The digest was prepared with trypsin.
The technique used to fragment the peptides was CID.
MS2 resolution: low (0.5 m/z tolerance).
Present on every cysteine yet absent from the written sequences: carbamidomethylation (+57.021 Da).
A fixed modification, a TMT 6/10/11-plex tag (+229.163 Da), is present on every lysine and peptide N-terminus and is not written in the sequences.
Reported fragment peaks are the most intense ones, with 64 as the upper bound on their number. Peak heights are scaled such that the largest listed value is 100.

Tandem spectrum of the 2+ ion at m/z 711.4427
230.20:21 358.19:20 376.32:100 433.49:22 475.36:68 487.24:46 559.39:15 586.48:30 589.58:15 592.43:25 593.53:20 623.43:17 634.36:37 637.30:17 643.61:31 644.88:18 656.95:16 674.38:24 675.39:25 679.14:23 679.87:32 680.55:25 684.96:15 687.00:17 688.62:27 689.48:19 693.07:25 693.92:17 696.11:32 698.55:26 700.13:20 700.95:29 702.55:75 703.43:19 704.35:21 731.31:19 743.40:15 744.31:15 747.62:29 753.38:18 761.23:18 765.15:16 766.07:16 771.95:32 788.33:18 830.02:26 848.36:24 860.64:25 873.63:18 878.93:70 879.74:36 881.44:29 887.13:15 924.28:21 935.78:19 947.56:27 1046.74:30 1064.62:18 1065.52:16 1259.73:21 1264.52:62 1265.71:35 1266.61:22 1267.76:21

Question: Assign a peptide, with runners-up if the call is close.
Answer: QEFLTVVK - 99%

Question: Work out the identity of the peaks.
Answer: {"358.19": "b1", "376.32": "y1", "475.36": "y2", "487.24": "b2", "634.36": "b3", "675.39": "y4", "702.55": "prec-H2O²⁺", "848.36": "b5", "947.56": "b6", "1046.74": "b7", "1064.62": "y7"}

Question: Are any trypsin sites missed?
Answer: Count: 0.

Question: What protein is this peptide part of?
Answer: Bridge-like lipid transfer protein family member 1 (BLTP1, Q2LD37, Homo sapiens), residues 2861 to 2868 (shared; other genes: 1).

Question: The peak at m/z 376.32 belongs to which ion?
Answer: The signal at m/z 376.32 corresponds to y1, namely the last residue (K), charge 1+.

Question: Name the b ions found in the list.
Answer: b1, b2, b3, b5, b6 and b7.